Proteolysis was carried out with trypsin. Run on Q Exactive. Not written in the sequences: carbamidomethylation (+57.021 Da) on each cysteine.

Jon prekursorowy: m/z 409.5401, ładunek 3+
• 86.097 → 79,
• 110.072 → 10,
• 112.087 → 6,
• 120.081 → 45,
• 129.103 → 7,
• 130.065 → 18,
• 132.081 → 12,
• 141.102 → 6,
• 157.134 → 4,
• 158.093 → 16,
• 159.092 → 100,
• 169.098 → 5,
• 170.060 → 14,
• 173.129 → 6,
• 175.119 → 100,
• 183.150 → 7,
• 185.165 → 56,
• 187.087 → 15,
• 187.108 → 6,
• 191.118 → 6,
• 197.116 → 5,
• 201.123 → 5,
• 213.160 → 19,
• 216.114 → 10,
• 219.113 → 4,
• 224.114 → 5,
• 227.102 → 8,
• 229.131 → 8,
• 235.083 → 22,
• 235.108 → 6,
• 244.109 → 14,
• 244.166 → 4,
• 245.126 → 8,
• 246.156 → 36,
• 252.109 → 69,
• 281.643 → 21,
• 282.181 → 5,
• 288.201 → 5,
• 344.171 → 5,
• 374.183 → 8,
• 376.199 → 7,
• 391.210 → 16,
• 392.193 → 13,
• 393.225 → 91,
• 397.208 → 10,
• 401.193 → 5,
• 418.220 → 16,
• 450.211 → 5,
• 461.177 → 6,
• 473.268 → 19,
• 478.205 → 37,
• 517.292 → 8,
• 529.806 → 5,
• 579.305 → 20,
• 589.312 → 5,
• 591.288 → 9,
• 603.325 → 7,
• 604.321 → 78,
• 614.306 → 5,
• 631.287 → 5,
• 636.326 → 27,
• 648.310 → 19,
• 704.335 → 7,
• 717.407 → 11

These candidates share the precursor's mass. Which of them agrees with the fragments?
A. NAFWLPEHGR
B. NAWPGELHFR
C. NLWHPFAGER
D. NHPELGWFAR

NHPELGWFAR, candidate D. b and y ions with a match: 1 for A, 1 for B, 1 for C and 10 for D.

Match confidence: secure, 99%
Peak annotations:
m/z 159.092: immonium W
m/z 175.119: y1
m/z 393.225: y3
m/z 86.097: immonium L/I
m/z 252.109: b2
m/z 120.081: immonium F
m/z 478.205: b4
m/z 246.156: y2
m/z 636.326: y5
m/z 235.083: b2-NH3
m/z 281.643: y4-NH3²⁺
m/z 579.305: y4
m/z 648.310: b6
m/z 158.093: y1-NH3
m/z 244.109: int. GW
m/z 216.114: int. GW-CO
m/z 397.208: int. PELG
m/z 110.072: immonium H
m/z 591.288: b5
m/z 229.131: y2-NH3
m/z 227.102: int. PE
m/z 376.199: y3-NH3
m/z 112.087: immonium R-NH3
m/z 461.177: b4-NH3
m/z 191.118: int. FA-CO
m/z 631.287: b6-NH3
m/z 197.116: y3²⁺
m/z 224.114: a2
m/z 450.211: a4
m/z 219.113: int. FA
Looks chimeric with: VLSVWGR, charge 2, m/z 408.74; its peaks: b2 213.160, y3 418.220, y4 517.292, y5 604.321, y6 717.407